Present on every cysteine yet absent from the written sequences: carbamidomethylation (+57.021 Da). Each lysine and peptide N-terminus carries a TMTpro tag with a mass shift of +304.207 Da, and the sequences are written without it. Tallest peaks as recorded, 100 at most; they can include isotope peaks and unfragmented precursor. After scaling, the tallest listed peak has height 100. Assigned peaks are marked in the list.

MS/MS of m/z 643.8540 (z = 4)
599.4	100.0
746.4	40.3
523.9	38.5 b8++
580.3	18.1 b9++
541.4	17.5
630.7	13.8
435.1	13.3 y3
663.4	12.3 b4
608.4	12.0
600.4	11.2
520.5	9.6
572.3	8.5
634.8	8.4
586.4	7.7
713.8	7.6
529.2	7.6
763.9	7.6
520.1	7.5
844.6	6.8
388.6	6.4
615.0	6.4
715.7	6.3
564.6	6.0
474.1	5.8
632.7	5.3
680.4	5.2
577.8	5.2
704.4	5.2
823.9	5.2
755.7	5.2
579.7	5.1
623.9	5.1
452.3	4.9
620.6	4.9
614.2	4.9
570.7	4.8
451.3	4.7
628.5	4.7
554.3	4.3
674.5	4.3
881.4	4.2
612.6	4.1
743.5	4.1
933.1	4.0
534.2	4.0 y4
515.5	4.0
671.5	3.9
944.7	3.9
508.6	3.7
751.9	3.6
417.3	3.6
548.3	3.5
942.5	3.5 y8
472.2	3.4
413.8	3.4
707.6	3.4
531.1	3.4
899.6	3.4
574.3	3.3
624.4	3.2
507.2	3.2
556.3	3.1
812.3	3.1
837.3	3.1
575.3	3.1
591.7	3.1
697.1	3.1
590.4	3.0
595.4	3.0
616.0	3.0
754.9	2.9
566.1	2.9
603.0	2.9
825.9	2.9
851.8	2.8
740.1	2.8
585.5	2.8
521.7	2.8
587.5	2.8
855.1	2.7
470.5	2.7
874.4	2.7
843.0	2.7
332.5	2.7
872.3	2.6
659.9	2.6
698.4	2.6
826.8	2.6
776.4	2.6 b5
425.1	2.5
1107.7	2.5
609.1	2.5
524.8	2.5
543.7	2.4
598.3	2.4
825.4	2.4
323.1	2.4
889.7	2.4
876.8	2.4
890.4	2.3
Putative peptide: SLSALGNVISALAEGSTYVPYR, very likely
Calculated monoisotopic mass: 2571.3869 Da; Cleavages seen: 7 of 21; Protein match: Kinesin-1 heavy chain (Kif5b, Q61768); Organism: Mus musculus; Order not shown by the fragments: S1-A4, G6-V8, S10-E14, G15-Y18, P20-R22

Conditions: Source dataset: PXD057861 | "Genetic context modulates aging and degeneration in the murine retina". This sample is of Mus musculus origin. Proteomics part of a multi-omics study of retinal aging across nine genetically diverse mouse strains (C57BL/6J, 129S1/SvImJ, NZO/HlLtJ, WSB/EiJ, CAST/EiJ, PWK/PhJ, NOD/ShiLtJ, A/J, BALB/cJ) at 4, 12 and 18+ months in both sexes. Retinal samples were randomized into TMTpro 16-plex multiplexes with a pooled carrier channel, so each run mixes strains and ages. Sample details: material: retina; mixed conditions: nine mouse strains at 4, 12 and 18 months, both sexes, plus pooled carrier channel. The protease here was trypsin. Instrument: Orbitrap Eclipse (fragmentation by CID). MS2 resolution: low (0.5 m/z tolerance).